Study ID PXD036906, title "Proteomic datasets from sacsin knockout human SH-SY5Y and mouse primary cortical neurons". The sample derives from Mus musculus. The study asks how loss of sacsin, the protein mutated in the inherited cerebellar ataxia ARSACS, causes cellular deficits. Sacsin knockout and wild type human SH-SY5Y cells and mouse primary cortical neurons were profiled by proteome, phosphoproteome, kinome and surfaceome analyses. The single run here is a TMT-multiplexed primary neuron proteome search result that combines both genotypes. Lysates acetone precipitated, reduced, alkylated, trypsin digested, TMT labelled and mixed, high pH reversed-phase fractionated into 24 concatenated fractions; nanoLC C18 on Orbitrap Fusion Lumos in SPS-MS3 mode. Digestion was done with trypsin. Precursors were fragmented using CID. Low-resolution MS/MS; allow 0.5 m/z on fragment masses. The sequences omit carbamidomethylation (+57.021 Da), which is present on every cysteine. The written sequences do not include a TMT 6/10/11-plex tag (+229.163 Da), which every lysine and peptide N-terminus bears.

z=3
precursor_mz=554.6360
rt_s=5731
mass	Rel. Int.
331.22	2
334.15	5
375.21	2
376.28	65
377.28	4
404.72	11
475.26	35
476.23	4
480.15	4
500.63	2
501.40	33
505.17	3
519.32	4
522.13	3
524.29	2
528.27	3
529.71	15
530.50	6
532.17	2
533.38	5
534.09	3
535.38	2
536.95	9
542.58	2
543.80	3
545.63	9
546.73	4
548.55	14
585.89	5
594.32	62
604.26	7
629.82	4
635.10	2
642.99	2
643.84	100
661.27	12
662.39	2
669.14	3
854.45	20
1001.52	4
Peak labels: y(1) +K = 376.28, y(2) +V = 475.26, y(3) +E = 604.26, y(4) +G = 661.27, y(5)^2 +F = 404.72, b(2) +EY = 522.13, b(3) +F = 669.14, b(5) +GQ = 854.45, b(6) +F = 1001.52, b(6)^2 = 501.40, b(7)^2 +G = 529.71, b(8)^2 +E = 594.32, b(9)^2 +V = 643.84, precursor-H2O^3 = 548.55, y(1) 13C = 377.28, y(2) 13C = 476.23, y(4) 13C = 662.39
Candidate: EYFGQFGEVK
ID confidence: secure
Alternative assignments: n/a
Modifications: only the fixed ones; Elemental formula: C73[13C]8H118N14[15N]2O21; Mass error: -0.3 ppm; Backbone bonds with an ion: 7 of 9; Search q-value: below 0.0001; Taxon: Mus musculus